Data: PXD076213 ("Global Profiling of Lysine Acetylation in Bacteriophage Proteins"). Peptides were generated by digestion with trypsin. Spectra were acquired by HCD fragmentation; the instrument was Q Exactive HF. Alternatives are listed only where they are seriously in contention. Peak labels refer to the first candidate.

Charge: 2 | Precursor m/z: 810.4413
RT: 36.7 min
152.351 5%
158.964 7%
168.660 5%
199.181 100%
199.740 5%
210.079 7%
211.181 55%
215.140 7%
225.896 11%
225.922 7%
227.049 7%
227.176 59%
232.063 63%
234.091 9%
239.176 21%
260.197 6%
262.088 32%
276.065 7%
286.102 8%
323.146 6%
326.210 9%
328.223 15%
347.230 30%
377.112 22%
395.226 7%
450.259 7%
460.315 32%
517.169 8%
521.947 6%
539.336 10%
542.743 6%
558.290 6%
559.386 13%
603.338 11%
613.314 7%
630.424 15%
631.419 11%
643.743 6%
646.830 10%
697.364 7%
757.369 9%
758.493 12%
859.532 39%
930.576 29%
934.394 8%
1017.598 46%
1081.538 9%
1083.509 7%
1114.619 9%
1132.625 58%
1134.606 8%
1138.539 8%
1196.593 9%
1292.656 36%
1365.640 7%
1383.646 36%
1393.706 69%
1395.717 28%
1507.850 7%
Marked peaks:
  260.197 y2
  347.230 y3
  460.315 y4
  559.386 y5
  630.424 y6
  859.532 y8
  930.576 y9
  1017.598 y10
  1132.625 y11
  1292.656 y12
  646.830 y12 2+
  1393.706 y13
  697.364 y13 2+
  227.176 b2
  328.223 b3
  1114.619 y11-H2O
  199.181 a2
  215.140 int. IT
  234.091 int. TC(cam)-CO
  262.088 int. TC(cam)
  276.065 int. C(cam)D
  377.112 int. TC(cam)D
Putative peptide: IITC(cam)DSATQAVLSLK
How sure: 99%
Not ruled out: none found
Elemental formula: C69H122N18O24S; Calculated monoisotopic mass: 1618.8600 Da; Error: +5.0 ppm; Backbone bonds with an ion: 11 of 14; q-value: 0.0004